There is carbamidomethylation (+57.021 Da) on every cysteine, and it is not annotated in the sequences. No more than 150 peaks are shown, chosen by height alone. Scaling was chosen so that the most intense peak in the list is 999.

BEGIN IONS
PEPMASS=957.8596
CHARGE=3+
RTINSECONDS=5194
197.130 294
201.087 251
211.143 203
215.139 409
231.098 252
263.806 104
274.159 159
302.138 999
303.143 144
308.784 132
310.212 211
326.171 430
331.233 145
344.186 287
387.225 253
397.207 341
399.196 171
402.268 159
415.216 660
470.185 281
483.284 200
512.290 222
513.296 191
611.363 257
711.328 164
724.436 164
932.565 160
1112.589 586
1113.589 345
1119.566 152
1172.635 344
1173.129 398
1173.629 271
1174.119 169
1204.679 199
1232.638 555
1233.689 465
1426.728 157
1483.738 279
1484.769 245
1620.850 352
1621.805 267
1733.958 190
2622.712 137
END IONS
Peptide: LTEALPGFPIVLHGGSGIPDEQIQAAIK
P(correct): 90%
PTMs: none
Calculated mass: 2870.5542 Da
Precursor mass error: +1.0 ppm
Explained intensity: 49%
Backbone bonds with an ion: 9 of 27
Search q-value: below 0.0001
Protein: Fructose-bisphosphate aldolase (fba, P0A4S1)
Location: 196-223
Species: Streptococcus pneumoniae
Marked peaks: 197.130: b2-H2O, 215.139: b2, 310.212: int PIV, 326.171: b3-H2O, 331.233: y3, 344.186: b3, 387.225: a4, 397.207: b4-H2O, 402.268: y4, 415.216: b4, 470.185: int PDEQ, 711.328: int PDEQIQ, 1112.589: y10, 1113.589: y10 isotope, 1172.635: y23++, 1173.129: y23++ isotope, 1173.629: y23++ 2nd isotope, 1426.728: y14, 1620.850: y16

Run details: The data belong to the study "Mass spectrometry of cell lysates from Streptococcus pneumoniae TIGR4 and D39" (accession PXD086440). Organisms in this study: Streptococcus pneumoniae TIGR4 and Streptococcus pneumoniae D39. Enzyme used for proteolysis: trypsin. Data were collected on Q Exactive HF.